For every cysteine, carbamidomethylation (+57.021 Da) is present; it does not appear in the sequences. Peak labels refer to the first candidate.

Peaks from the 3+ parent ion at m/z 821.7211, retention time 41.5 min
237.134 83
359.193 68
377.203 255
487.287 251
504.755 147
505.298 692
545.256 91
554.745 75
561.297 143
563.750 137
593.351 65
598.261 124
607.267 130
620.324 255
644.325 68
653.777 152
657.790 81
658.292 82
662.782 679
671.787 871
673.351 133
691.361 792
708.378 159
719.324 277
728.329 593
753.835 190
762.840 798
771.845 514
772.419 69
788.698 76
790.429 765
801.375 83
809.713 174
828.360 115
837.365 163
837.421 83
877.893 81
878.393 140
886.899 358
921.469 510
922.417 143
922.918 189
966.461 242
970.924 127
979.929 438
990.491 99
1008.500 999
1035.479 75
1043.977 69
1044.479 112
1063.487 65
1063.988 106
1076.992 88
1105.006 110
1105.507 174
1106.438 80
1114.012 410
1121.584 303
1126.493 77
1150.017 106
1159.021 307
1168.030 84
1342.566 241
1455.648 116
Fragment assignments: y3 +TEK at 377.203; y4 +K at 505.298; y5 +D at 620.324; y6 +A at 691.361; y7 +V at 790.429; y8 +M at 921.469; y9 +S at 1008.500; y9 2+ at 504.755; y10 +L at 1121.584; y10 2+ at 561.297; y15 2+ at 878.393; y18 2+ +VRD at 1063.487; y19 2+ +T at 1114.012; y20 3+ +H at 788.698; b2 +VH at 237.134; b5 +TVR at 593.351; b6 +D at 708.378; b7 +E at 837.421; b8 +E at 966.461; b9 +C at 1126.493; b9 2+ at 563.750; b10 2+ +S at 607.267; b11 +E at 1342.566; b11 2+ at 671.787; b12 +L at 1455.648; b12 2+ at 728.329; b13 2+ +S at 771.845; b14 2+ +M at 837.365; b15 2+ +V at 886.899; b16 2+ +A at 922.417; b17 2+ +D at 979.929; b18 2+ +K at 1043.977; b20 2+ +TE at 1159.021; y3-H2O at 359.193; y4-H2O at 487.287; y6-H2O at 673.351; y7-H2O at 772.419; y9-H2O at 990.491; y19-H2O 2+ at 1105.006; y19-NH3 2+ at 1105.507; b9-H2O 2+ at 554.745; b10-H2O 2+ at 598.261; b11-H2O 2+ at 662.782; b12-H2O 2+ at 719.324; b13-H2O 2+ at 762.840; b14-H2O 2+ at 828.360; b15-H2O 2+ at 877.893; b17-H2O 2+ at 970.924; b20-H2O 2+ at 1150.017; b16 2+ M+1 at 922.918; b18 2+ M+1 at 1044.479; y18 2+ M+1 at 1063.988
Peptide: VHTVRDEECSELSMVADKTEK [confident, 99%]
Modifications: only the fixed ones; Calculated mass: 2462.1417 Da; Mass error: -0.1 ppm; Explained intensity: 92%; Bonds covered: 18 of 20; Measured neutral mass: 2462.141 Da

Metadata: The analysed material came from Mus musculus. Conditions of this sample: genotype: humanized sickle cell disease (Townes); material: urinary exosomes. The peptides come from proteins digested with trypsin. Note that the data were acquired on LTQ Orbitrap with CID fragmentation.